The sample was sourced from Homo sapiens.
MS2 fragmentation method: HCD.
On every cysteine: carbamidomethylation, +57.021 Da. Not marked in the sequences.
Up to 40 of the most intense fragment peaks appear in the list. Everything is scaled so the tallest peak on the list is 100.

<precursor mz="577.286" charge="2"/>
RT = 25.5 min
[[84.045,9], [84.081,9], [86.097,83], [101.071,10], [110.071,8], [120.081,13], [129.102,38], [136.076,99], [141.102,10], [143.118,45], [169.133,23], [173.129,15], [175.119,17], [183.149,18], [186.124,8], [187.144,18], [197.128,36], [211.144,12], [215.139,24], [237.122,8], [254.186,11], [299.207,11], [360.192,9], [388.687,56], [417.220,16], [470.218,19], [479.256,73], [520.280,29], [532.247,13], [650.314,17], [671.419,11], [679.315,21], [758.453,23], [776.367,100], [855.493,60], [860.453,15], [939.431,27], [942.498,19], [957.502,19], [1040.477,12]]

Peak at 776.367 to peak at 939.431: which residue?
A residue mass of 163.063, that of tyrosine (Y), matches the observed gap of 163.064.

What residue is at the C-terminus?
That is arginine (R).

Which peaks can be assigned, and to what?
| m/z | ion |
|---|---|
| 84.045 | imm(Q-NH3) |
| 86.097 | imm(L/I) |
| 101.071 | imm(Q) |
| 120.081 | imm(F) |
| 136.076 | imm(Y) |
| 175.119 | y1 |
| 187.144 | a2 |
| 197.128 | b2-H2O |
| 215.139 | b2 |
| 360.192 | b3-H2O |
| 388.687 | y6++ |
| 417.220 | y3 |
| 470.218 | y7++ |
| 532.247 | y4 |
| 679.315 | y5 |
| 776.367 | y6 |
| 939.431 | y7 |
| 1040.477 | y8 |

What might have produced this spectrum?
ITYPFDQNR (confident)